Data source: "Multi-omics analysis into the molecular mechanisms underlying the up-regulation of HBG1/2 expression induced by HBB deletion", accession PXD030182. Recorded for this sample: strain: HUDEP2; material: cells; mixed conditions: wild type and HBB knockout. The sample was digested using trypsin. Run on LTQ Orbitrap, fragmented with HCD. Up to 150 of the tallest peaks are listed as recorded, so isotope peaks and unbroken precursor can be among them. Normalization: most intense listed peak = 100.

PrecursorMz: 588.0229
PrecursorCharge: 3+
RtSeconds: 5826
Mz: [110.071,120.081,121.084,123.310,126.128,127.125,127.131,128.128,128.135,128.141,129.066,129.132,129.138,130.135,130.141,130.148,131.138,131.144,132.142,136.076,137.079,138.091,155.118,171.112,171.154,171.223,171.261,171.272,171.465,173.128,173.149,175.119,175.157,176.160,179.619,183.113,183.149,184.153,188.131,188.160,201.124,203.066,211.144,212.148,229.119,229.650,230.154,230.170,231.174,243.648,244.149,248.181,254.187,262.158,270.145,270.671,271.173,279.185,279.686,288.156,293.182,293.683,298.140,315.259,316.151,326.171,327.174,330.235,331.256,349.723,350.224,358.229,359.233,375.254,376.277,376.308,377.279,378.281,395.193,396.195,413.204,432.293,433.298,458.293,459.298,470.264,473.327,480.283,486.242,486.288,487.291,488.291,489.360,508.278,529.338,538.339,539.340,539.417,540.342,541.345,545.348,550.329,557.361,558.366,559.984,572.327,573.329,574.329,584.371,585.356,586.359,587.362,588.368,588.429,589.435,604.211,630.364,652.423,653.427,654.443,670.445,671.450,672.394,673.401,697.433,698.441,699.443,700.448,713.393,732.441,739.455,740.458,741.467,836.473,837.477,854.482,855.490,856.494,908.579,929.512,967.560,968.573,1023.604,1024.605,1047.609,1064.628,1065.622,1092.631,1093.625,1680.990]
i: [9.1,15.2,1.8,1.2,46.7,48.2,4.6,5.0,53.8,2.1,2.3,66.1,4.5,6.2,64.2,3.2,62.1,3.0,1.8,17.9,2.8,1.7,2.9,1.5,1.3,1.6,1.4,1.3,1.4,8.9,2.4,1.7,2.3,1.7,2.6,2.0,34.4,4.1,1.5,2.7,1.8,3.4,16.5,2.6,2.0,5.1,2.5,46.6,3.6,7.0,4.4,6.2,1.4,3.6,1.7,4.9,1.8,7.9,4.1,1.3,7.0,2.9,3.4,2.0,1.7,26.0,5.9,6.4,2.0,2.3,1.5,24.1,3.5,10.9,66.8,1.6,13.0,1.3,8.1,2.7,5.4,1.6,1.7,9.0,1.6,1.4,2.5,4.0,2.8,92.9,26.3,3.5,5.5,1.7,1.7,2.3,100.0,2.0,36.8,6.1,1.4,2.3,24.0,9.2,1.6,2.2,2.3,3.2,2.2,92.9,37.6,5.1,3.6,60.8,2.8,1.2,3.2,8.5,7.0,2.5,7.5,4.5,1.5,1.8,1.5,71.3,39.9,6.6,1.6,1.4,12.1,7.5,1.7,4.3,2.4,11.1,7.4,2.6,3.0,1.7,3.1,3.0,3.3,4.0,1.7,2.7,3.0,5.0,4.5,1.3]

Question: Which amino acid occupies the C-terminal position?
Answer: Lysine (K).

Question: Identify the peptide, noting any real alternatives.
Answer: [TMT6plex]-QQVLPLDSIYK[TMT6plex]
Match confidence: 0.99

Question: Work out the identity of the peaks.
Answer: 376.277 [y1] | 539.340 [y2] | 652.423 [y3] | 739.455 [y4] | 854.482 [y5] | 967.560 [y6] | 1064.628 [y7] | 358.229 [b1] | 486.288 [b2] | 585.356 [b3] | 698.441 [b4] | 908.579 [b6] | 1023.604 [b7] | 836.473 [y5-18] | 1092.631 [b8-18] | 330.235 [a1] | 458.293 [a2] | 557.361 [a3] | 670.445 [a4] | 173.128 [int(SI-28)] | 183.113 [int(SI-18)] | 183.149 [int(LP-28)] | 201.124 [int(SI)] | 203.066 [int(DS)] | 211.144 [int(LP)] | 229.119 [int(LD)] | 298.140 [int(LDS-18)] | 316.151 [int(LDS)] | 326.171 [int(PLD)] | 413.204 [int(PLDS)] | 136.076 [immonium Y] | 230.170 [tag ion] | 126.128 [reporter] | 127.125 [reporter] | 127.131 [reporter] | 128.128 [reporter] | 128.135 [reporter] | 128.141 [reporter] | 129.132 [reporter] | 129.138 [reporter] | 130.135 [reporter] | 130.141 [reporter] | 130.148 [reporter] | 131.138 [reporter] | 131.144 [reporter] | 132.142 [reporter iso1] | 137.079 [immonium Y iso1] | 184.153 [int(LP-28) iso1] | 212.148 [int(LP) iso1] | 231.174 [tag ion iso1] | 327.174 [int(PLD) iso1] | 359.233 [b1 iso1] | 377.279 [y1 iso1] | 378.281 [y1 iso2] | 459.298 [a2 iso1] | 487.291 [b2 iso1] | 488.291 [b2 iso2] | 540.342 [y2 iso1] | 541.345 [y2 iso2] | 558.366 [a3 iso1] | 586.359 [b3 iso1] | 587.362 [b3 iso2] | 588.368 [b3 iso3] | 653.427 [y3 iso1] | 671.450 [a4 iso1] | 699.443 [b4 iso1] | 700.448 [b4 iso2] | 740.458 [y4 iso1] | 741.467 [y4 iso2] | 837.477 [y5-18 iso1] | 855.490 [y5 iso1] | 856.494 [y5 iso2] | 1024.605 [b7 iso1] | 1065.622 [y7 iso1] | 1093.625 [b8-18 iso1]